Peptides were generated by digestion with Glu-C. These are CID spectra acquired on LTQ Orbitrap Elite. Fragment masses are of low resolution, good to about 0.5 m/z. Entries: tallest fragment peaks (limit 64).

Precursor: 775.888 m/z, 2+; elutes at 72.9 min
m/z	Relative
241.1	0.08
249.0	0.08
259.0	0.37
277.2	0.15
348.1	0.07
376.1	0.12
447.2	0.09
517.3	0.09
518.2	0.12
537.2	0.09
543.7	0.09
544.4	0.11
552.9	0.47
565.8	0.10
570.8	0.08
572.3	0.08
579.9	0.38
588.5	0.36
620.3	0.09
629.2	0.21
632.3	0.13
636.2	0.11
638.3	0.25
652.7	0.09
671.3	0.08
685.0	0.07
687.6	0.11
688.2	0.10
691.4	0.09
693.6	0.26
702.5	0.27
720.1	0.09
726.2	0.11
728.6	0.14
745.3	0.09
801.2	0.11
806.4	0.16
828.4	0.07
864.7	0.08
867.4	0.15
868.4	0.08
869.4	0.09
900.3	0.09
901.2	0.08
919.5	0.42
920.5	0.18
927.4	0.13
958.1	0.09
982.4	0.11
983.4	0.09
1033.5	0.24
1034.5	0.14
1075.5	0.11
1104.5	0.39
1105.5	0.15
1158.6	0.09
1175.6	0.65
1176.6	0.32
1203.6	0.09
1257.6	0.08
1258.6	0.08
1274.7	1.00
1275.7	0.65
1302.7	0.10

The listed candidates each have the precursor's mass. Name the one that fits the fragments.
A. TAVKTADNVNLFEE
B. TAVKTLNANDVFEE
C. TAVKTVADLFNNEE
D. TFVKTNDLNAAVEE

D

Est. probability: 0.99
Peak annotations:
ion	m/z
b2	249.0
y2-H2O	259.0
y2	277.2
b3	348.1
y3	376.1
y4	447.2
b9++	517.3
y5	518.2
b10++	552.9
b11++	588.5
y6	632.3
b6	691.4
b13++	702.5
y7	745.3
b7	806.4
b8	919.5
b8 M+1	920.5
b9	1033.5
b9 M+1	1034.5
y10	1075.5
b10	1104.5
b10 M+1	1105.5
b11-NH3	1158.6
b11	1175.6
b11 M+1	1176.6
y11	1203.6
b12-NH3	1257.6
b12	1274.7
b12 M+1	1275.7
y12	1302.7